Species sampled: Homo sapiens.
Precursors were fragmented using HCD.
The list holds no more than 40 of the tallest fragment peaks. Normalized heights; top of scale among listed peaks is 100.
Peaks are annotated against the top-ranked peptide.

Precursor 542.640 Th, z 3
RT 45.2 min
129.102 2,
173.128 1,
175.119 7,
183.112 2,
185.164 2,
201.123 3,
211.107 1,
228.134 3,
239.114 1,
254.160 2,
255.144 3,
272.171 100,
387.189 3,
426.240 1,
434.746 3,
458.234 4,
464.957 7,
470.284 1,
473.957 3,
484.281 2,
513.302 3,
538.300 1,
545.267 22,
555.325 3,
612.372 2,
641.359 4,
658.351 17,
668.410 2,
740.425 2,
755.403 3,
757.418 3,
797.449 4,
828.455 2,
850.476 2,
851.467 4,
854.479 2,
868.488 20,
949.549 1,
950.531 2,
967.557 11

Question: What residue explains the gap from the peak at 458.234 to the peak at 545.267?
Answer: The residue mass of serine (S) is 87.032, which matches the gap of 87.033.

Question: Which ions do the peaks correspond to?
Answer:
| m/z | ion |
|---|---|
| 175.119 | y(1) |
| 272.171 | y(2) |
| 458.234 | y(4) |
| 545.267 | y(5) |
| 658.351 | y(6) |
| 757.418 | y(7) |
| 828.455 | y(8) |
| 254.160 | y(2)-H2O |
| 255.144 | y(2)-NH3 |
| 851.467 | b(8)-H2O |
| 426.240 | b(8)-H2O 2+ |
| 173.128 | internal LS-CO |
| 183.112 | internal LS-H2O |
| 201.123 | internal LS |
| 387.189 | internal LSAD |

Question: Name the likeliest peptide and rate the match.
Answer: EAKRAIEAVLSADPR
Probability: 90%

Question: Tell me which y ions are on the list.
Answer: y1, y2, y4, y5, y6, y7 and y8.